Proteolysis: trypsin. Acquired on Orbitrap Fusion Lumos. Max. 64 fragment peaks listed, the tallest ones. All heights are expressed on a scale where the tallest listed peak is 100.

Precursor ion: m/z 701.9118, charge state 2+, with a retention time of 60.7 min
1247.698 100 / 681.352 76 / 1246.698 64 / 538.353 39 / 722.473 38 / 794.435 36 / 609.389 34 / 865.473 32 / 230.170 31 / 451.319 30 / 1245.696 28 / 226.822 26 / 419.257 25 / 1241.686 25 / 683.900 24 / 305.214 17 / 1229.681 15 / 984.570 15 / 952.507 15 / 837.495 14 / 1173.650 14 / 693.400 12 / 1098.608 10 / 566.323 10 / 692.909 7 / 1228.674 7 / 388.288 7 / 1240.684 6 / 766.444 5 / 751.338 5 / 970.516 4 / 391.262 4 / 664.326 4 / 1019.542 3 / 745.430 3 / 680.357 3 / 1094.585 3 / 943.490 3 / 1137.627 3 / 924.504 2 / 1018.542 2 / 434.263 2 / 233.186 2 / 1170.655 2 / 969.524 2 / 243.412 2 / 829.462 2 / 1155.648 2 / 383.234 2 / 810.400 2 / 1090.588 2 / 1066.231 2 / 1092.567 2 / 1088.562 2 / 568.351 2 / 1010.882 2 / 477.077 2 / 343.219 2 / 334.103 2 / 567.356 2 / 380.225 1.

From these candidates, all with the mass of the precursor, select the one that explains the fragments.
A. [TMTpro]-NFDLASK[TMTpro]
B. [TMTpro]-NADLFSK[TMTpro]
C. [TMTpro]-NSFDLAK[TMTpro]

Select A ([TMTpro]-NFDLASK[TMTpro]). Series b and y, matched ions: 12 for A, 6 for B and 4 for C.

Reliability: confident, 99%
Annotation: y1 at 451.319; y2 at 538.353; y3 at 609.389; y4 at 722.473; y5 at 837.495; y6 at 984.570; b1 at 419.257; b2 at 566.323; b3 at 681.352; b4 at 794.435; b5 at 865.473; b6 at 952.507; b3-NH3 at 664.326; a1 at 391.262; a4 at 766.444; a6 at 924.504; parent-H2O 2+ at 692.909; parent-NH3 2+ at 693.400; intact tag at 305.214